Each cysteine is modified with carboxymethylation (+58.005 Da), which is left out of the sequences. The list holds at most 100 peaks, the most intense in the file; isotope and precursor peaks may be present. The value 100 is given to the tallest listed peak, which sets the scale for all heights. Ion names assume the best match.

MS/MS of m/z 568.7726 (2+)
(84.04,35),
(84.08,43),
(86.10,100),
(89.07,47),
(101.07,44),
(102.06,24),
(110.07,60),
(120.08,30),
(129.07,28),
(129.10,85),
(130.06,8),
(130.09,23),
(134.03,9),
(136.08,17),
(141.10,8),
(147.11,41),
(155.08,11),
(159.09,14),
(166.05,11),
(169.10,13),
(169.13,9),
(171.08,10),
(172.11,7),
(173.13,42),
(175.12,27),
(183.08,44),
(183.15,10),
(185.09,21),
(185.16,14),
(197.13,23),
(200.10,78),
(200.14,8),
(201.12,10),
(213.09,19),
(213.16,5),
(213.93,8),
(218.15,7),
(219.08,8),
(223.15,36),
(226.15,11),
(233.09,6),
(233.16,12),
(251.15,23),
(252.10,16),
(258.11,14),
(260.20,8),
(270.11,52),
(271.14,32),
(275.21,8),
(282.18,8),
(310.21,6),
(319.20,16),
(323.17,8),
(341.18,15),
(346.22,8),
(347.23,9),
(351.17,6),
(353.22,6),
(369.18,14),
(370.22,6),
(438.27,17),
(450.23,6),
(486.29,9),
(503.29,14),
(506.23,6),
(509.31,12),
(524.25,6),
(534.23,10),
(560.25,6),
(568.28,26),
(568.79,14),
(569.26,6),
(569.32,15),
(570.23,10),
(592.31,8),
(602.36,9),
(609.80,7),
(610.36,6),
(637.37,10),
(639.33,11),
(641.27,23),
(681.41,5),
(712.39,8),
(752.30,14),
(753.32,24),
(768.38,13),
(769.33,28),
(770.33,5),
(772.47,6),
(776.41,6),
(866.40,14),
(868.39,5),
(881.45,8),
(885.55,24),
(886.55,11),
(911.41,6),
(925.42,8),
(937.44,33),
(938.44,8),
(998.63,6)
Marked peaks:
y(1)	147.11
y(2)	218.15
y(3)	319.20
y(5)	592.31
y(6)	753.32
y(7)	866.40
y(8)	937.44
b(2)	200.10
b(3)	271.14
y(1)-H2O	129.10
y(1)-NH3	130.09
y(2)-H2O	200.14
y(2)-NH3	201.12
y(9)-H2O 2+	524.25
b(2)-NH3	183.08
a(2)	172.11
imm. Q-NH3	84.04
imm. K-NH3	84.08
imm. L/I	86.10
imm. Q	101.07
imm. W	159.09
y(8) M+1	938.44
Proposed sequence: AQALCSWTAK
P(correct): 0.99
Formula: C49H77N13O16S | Precursor mass error: -2.2 ppm | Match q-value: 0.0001 | Measured neutral mass: 1135.531 Da | Order not shown by the fragments: A1-Q2, S6-W7

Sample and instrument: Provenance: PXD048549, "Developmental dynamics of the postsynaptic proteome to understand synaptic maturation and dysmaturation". Organisms in this study: Callithrix jacchus and Mus musculus. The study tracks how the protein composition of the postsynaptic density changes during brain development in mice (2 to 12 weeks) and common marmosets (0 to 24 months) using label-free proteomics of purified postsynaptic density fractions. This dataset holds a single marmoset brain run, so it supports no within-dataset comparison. The sample: health: normal; time: adult; extract: postsynaptic density fraction. Enzyme used for proteolysis: trypsin. Fragmentation was carried out by HCD, with Q Exactive HF-X as the instrument.